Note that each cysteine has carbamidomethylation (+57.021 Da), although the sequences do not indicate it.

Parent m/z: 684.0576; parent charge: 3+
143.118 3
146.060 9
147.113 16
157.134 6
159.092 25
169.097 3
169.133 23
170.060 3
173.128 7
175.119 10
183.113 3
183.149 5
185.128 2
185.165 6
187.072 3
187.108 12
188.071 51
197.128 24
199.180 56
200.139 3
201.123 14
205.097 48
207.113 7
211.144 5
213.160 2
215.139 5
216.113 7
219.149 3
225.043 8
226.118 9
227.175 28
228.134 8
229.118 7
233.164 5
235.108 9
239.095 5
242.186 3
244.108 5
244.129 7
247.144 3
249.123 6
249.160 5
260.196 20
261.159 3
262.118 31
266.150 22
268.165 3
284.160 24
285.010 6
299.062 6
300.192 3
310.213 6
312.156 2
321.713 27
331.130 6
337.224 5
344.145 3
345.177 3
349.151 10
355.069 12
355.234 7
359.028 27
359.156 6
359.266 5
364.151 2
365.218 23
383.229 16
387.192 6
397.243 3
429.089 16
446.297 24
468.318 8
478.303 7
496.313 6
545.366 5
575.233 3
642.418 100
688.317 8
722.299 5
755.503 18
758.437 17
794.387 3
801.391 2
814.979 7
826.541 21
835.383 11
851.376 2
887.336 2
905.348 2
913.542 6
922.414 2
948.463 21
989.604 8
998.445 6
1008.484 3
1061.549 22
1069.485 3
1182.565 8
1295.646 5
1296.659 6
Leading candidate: LLFTDKDDLYALPVSVLK (confidence 99%)
Mods: none
Elemental formula: C97H156N20O28
Monoisotopic mass: 2049.1398 Da
Precursor neutral mass: 2049.151 Da
Stretches of unproven order: F3-D8
Peaks accounted for:
147.113 y1
260.196 y2
359.266 y3
446.297 y4
545.366 y5
642.418 y6
321.713 y6++
755.503 y7
826.541 y8
989.604 y9
227.175 b2
948.463 b8
1061.549 b9
1295.646 b11
242.186 y2-H2O
215.139 y4-NH3++
199.180 a2
266.150 internal PVS-H2O
284.160 internal PVS
300.192 internal SVL
310.213 internal LPV
344.145 internal DDL
345.177 internal TDK
359.156 internal DKD
364.151 internal FTD
383.229 internal PVSV
397.243 internal LPVS
496.313 internal PVSVL
1296.659 b11 isotope

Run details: Protease for the digest: trypsin. MS/MS on Q Exactive, fragmentation by HCD.